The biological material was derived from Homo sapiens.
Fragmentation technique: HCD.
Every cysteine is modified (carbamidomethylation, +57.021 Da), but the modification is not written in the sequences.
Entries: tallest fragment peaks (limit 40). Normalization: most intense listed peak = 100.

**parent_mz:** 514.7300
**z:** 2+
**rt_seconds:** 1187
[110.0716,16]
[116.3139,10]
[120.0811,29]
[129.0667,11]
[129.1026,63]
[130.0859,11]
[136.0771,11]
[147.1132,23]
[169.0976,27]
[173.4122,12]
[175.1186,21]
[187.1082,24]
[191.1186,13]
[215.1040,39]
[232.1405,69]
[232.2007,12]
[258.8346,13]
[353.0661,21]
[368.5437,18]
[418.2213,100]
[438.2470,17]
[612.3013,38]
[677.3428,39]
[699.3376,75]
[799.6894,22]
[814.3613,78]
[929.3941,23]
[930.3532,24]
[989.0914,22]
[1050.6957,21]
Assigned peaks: 175.1186 [y1], 232.1405 [y2], 418.2213 [y3], 612.3013 [y5], 699.3376 [y6], 814.3613 [y7], 929.3941 [y8], 215.1040 [b2], 187.1082 [a2], 110.0716 [immonium H]
ID: VDDSGHWGR, very high
Molecular formula: C43H61N15O15; Cleavages seen: 7 of 8; Species: Homo sapiens; Measured neutral mass: 1027.445 Da; Order taken from the database: G5-H6